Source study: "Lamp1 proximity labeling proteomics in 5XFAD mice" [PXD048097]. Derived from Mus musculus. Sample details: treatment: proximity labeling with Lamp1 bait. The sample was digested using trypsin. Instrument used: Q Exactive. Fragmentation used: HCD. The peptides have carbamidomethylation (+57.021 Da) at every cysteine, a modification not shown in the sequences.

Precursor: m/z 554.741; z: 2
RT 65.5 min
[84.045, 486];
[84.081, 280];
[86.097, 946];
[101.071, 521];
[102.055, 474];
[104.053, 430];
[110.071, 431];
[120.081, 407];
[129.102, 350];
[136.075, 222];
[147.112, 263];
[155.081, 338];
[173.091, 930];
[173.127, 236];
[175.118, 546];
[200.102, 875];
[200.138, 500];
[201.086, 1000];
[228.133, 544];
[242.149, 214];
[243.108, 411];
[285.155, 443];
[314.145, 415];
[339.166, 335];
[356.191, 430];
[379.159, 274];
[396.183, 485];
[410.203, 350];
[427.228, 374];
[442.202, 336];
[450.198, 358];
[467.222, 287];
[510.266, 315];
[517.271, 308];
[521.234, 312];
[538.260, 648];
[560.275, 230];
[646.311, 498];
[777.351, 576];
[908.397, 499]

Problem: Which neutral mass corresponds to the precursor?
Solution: In daltons, 1107.467, from (m/z − 1.00728) × 2.

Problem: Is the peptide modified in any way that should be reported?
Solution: No, there is none to report.

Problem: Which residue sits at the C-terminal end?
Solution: Arginine, written R.

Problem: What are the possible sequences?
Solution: AEMMELNDR
ID confidence: secure

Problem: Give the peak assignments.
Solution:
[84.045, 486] imm(E-H2O);
[84.081, 280] ?;
[86.097, 946] imm(L/I);
[101.071, 521] ?;
[102.055, 474] imm(E);
[104.053, 430] imm(M);
[110.071, 431] ?;
[120.081, 407] ?;
[129.102, 350] ?;
[136.075, 222] ?;
[147.112, 263] ?;
[155.081, 338] ?;
[173.091, 930] a2;
[173.127, 236] ?;
[175.118, 546] y1;
[200.102, 875] ?;
[200.138, 500] ?;
[201.086, 1000] b2;
[228.133, 544] ?;
[242.149, 214] ?;
[243.108, 411] ?;
[285.155, 443] ?;
[314.145, 415] ?;
[339.166, 335] ?;
[356.191, 430] ?;
[379.159, 274] ?;
[396.183, 485] ?;
[410.203, 350] ?;
[427.228, 374] ?;
[442.202, 336] ?;
[450.198, 358] ?;
[467.222, 287] ?;
[510.266, 315] ?;
[517.271, 308] y4;
[521.234, 312] ?;
[538.260, 648] ?;
[560.275, 230] ?;
[646.311, 498] y5;
[777.351, 576] y6;
[908.397, 499] y7

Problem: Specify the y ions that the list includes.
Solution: y1, y4, y5, y6 and y7.